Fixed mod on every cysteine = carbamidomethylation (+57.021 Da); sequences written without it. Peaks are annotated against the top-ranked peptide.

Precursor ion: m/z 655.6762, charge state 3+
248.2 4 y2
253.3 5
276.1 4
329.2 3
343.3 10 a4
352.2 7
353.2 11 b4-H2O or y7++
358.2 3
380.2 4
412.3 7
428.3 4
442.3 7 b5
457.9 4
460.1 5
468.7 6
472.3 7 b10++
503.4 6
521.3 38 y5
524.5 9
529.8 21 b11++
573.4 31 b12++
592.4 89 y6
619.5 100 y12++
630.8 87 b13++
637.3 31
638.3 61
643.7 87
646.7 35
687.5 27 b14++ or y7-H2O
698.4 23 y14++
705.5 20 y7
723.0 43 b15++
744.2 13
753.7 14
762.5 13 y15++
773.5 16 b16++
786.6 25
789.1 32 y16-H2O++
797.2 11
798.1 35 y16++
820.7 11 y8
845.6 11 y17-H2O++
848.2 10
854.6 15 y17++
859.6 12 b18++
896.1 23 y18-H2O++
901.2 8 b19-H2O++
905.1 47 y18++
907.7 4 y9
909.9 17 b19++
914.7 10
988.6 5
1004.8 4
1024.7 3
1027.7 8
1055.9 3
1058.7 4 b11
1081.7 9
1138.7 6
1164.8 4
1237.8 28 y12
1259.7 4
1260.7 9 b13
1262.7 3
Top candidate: GVTLAQASSKDSDIATTATK (0.99)
PTMs: none
Precursor error: +0.3 ppm
Explained intensity: 66%
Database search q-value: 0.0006
Protein: Large ribosomal subunit protein uL18 (rplR, A6QJ76)
Position in protein: 50-69
Organism: Staphylococcus aureus
Residues whose order the peaks leave open: G1-V2, A7-S8, S9-K10, T17-A18

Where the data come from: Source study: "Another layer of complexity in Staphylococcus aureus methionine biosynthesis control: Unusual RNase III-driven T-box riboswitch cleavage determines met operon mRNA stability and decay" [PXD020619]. The sample was prepared from Staphylococcus aureus subsp. aureus str. Newman. The sample: strain: Newman; material: cells; medium: chemically defined medium without methionine; treatment: methionine addition after methionine deprivation; dose: 10 mM methionine. Enzymatic digestion was performed using trypsin. Fragments were measured at unit resolution, so match them within 0.5 m/z.